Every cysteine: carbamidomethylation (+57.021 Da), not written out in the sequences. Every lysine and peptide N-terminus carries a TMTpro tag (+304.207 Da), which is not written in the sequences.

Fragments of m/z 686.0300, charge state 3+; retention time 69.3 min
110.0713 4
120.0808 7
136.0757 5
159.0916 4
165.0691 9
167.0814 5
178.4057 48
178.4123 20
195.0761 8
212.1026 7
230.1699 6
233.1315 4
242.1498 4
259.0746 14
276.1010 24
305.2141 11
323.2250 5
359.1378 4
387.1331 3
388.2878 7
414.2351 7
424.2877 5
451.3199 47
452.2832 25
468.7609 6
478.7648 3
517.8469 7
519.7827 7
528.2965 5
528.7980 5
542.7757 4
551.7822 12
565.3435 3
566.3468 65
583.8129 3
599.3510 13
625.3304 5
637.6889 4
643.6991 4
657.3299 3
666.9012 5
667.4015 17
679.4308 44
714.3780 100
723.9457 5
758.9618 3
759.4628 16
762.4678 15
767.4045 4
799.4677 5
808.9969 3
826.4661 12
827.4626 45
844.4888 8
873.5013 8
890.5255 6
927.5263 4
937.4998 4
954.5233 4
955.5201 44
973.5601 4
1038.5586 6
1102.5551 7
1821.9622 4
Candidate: FFDLQM[Oxidation]QM[Oxidation]LDK [confident, 99%]
Modifications: oxidation on M6 and oxidation on M8
Molecular formula: C80[13C]14H148N16[15N]4O26S2
Calculated mass: 2055.0666 Da
Matched intensity: 62%
Cleavages seen: 10 of 10
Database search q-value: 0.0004
Protein match: SH3 and PX domain-containing protein 2B (SH3PXD2B, A1X283)
Residues: 48-58
Annotated peaks:
120.0808: Imm-F
242.1498: LQ internal
276.1010: QM[Oxidation] internal
305.2141: whole tag
424.2877: a_1
451.3199: y_1
452.2832: b_1
468.7609: y_5-H2O^2
542.7757: y_6-NH3^2
566.3468: y_2
599.3510: b_2
679.4308: y_3
714.3780: b_3
762.4678: y_4-CH4SO
799.4677: a_4
826.4661: y_4
827.4626: b_4
890.5255: y_5-CH4SO
927.5263: a_5
954.5233: y_5
955.5201: b_5
1038.5586: b_6-CH4SO
1102.5551: b_6

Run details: organism=Homo sapiens. Experimental condition: strain: HCT116; material: cell lysate; extract: soluble fraction after 48-58 °C heat gradient; multiplexed treatments: water control, O-acetyl-ADP-ribose, ADP-ribose, nicotinamide, NAD, AMP (1 mM each). The enzyme used for digestion was trypsin. Spectra were acquired by HCD fragmentation; the instrument was Orbitrap Fusion Lumos.